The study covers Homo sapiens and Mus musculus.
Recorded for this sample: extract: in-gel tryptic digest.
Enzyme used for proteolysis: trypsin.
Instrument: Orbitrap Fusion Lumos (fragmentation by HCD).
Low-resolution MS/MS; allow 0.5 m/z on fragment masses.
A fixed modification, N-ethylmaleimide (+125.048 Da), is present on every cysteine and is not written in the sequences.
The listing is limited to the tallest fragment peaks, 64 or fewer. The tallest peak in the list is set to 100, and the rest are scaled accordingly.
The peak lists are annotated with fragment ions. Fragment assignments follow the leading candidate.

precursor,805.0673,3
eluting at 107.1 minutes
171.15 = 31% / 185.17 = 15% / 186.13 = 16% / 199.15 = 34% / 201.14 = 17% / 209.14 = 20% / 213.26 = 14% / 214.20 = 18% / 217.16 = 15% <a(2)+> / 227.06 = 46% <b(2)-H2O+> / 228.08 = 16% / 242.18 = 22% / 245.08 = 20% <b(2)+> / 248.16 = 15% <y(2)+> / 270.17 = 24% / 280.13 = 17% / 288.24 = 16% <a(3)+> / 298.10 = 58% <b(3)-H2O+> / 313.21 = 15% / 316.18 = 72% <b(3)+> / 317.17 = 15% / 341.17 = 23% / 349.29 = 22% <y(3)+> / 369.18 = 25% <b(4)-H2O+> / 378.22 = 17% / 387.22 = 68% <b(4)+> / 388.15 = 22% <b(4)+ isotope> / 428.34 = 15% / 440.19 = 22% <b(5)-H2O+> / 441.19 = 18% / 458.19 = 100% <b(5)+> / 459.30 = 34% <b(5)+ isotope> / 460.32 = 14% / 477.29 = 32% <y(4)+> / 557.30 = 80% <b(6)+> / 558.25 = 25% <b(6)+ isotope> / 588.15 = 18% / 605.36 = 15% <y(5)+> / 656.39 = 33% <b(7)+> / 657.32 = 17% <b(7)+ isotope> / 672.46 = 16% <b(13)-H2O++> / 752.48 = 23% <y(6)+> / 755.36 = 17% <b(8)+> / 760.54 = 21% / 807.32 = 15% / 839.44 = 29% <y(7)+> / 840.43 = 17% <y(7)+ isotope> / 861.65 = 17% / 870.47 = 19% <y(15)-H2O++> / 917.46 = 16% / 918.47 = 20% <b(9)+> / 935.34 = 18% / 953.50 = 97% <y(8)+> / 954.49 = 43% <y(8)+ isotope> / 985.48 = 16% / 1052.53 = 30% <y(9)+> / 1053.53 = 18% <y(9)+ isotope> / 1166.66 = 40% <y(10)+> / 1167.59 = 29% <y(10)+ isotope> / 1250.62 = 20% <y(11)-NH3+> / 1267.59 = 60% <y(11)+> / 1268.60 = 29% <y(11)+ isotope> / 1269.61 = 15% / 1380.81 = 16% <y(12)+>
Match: [Acetyl]-DSAAAVVVYDITNVNSFQQTTK (prob. 85%)
Formula: C105H165N27O38
Calculated monoisotopic mass: 2412.1809 Da
Mass error: -0.3 ppm
Intensity explained: 72%
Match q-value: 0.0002
Residues the ladder does not order: D1-S2, T21-K22